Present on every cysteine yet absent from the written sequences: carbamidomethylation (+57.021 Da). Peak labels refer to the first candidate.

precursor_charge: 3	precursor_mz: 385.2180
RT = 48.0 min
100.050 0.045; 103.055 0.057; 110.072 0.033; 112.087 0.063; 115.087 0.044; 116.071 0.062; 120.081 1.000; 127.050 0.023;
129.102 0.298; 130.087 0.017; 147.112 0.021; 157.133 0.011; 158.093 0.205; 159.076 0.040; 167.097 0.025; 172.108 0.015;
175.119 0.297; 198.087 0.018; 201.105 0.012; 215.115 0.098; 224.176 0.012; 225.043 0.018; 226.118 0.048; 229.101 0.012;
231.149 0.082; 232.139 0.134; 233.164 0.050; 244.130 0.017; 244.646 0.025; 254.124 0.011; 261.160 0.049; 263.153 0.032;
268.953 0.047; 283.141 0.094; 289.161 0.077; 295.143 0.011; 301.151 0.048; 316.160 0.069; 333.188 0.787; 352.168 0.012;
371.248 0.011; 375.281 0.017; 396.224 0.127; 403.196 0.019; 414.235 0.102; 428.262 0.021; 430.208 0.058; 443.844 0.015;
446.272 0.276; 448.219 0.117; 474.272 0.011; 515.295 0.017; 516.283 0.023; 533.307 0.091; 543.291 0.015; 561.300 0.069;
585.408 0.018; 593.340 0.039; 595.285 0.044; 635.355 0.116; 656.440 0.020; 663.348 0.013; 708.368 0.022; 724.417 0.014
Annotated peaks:
y1	175.119
y2	232.139
y3	333.188
y3^2+	167.097
y4	446.272
y5	593.340
b3	301.151
b4	414.235
b5	561.300
b6	708.368
y1-NH3	158.093
y2-NH3	215.115
y3-NH3	316.160
y4-H2O	428.262
b3-H2O	283.141
b4-H2O	396.224
b5-H2O	543.291
a5	533.307
internal TG	159.076
internal IF-CO	233.164
internal DK	244.130
internal IF	261.160
internal FF	295.143
Imm-R-NH3	112.087
Imm-F	120.081
Best hit: GDKIFFITGR [99%]
Mods: none | Chemical formula: C54H84N14O14 | Error: +2.6 ppm | Bonds covered: 7 of 9 | Source protein: Class B acid phosphatase (aphA, A0A0B7GUH3) | Position in protein: 139-148 | Order taken from the database: G1-K3

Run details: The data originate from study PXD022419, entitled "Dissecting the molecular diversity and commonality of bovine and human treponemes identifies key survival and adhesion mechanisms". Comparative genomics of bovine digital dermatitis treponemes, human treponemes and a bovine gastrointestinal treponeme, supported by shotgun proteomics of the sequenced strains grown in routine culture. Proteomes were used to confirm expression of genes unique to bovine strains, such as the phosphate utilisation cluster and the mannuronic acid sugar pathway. Sample conditions: material: cell pellet. The proteins were cleaved with trypsin. Run on Q Exactive.